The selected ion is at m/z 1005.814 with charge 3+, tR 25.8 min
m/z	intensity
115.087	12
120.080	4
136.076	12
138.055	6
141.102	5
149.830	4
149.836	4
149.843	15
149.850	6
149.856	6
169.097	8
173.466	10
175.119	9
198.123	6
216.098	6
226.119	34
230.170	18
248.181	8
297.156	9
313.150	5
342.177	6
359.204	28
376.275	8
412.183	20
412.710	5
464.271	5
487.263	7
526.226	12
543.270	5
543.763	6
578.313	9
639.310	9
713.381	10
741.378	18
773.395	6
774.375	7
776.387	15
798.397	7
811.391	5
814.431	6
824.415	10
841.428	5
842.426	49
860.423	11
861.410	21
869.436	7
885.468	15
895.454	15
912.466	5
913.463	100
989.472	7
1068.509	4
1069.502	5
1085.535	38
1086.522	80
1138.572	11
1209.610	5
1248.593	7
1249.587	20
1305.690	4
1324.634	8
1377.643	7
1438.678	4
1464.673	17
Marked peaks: 913.463 [b7], 1086.522 [y10], 842.426 [b6], 226.119 [int(PQ)], 359.204 [y3], 861.410 [y8], 412.183 [int(PQAD)], 1249.587 [y11], 741.378 [b5], 230.170 [whole tag], 1464.673 [y13], 885.468 [a7], 895.454 [b7-H2O], 526.226 [int(PQADN)], 136.076 [imm. Y], 1138.572 [b9], 824.415 [b6-H2O], 713.381 [a5], 297.156 [int(APQ)], 578.313 [b4], 639.310 [int(PQADNL)], 175.119 [y1], 1324.634 [b11], 169.097 [int(AP)], 774.375 [y7], 1377.643 [y12], 487.263 [y4], 989.472 [y9], 216.098 [int(SQ)], 814.431 [a6], 198.123 [int(PQ-CO)], 543.763 [y10++], 342.177 [y3-NH3], 141.102 [int(AP-CO)], 1069.502 [y10-NH3], 1209.610 [b10], 464.271 [b2], 313.150 [int(PQS)], 120.080 [imm. F], 1438.678 [b12], 1068.509 [y10-H2O]
Suggested sequence: [TMT6plex]-SFGGYTAPQADNLSQYPQSGTQ[Deamidated]QPSR - 75%; alternatively [TMT6plex]-SFGGYTAPQADNLSQYPQ[Deamidated]SGTQQPSR - 15%
From protein: RNA polymerase II degradation factor 1 (CTHT_0035110, G0S6P4) | Residues: 648-673 | Neutral mass: 3014.420 Da

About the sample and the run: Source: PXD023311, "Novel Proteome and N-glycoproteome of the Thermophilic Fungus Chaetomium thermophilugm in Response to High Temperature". Sampled organism(s): Thermochaetoides thermophila. Recorded for this sample: strain: CGMCC 3.17990; material: mycelium; medium: CCM medium; time: 3 days growth; temperature: 30, 50 and 55 °C mixed in one TMT set; fraction: 2. enzyme=trypsin. Measured on Q Exactive Plus (HCD).